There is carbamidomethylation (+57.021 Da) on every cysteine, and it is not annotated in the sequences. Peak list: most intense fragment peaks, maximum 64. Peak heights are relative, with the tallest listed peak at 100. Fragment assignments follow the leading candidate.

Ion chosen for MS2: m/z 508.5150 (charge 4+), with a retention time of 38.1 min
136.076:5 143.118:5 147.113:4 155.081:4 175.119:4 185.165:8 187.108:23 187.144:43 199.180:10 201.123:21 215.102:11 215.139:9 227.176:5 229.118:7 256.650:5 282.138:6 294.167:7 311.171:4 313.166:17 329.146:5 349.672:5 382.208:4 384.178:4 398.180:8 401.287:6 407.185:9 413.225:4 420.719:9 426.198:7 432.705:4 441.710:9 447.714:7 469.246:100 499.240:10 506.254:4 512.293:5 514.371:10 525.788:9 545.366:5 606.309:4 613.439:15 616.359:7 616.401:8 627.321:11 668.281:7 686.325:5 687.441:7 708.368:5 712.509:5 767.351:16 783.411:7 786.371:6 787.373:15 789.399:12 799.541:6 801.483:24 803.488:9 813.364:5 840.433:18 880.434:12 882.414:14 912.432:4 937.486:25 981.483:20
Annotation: [(155.081, "internal PG"), (175.119, "y1"), (187.108, "internal VD-CO"), (201.123, "internal ID-CO"), (215.102, "internal VD"), (229.118, "internal ID"), (256.650, "y4²⁺"), (311.171, "internal PGGV"), (313.166, "y9³⁺"), (329.146, "internal GGVD"), (413.225, "y3"), (420.719, "y8²⁺"), (426.198, "b4-H2O"), (432.705, "b8-H2O²⁺"), (441.710, "b8²⁺"), (469.246, "y9²⁺"), (512.293, "y4"), (525.788, "y10²⁺"), (627.321, "y5"), (783.411, "y7"), (840.433, "y8"), (882.414, "b8"), (937.486, "y9"), (981.483, "b9")]
Interpretation: (+43.01)-TIDAHGLMVLPGGVDVHTR
Confidence: confident
Elemental formula: C87H143N27O27S | Monoisotopic mass: 2030.0367 Da | Protein: Dihydropyrimidinase-related protein 4 (DPYSL4, O14531) | Taxon: Homo sapiens | Order taken from the database: T1-M8, G13-V14, H17-T18

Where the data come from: Source organism: Homo sapiens. Sample details: clinical group: histologically normal; time: fetal; material: brain; extract: SDS-PAGE gel protein fractionation; method: gel fractionation, LTQ Orbitrap Velos; fraction: 12. Enzyme: trypsin. For these spectra the fragmentation method was HCD.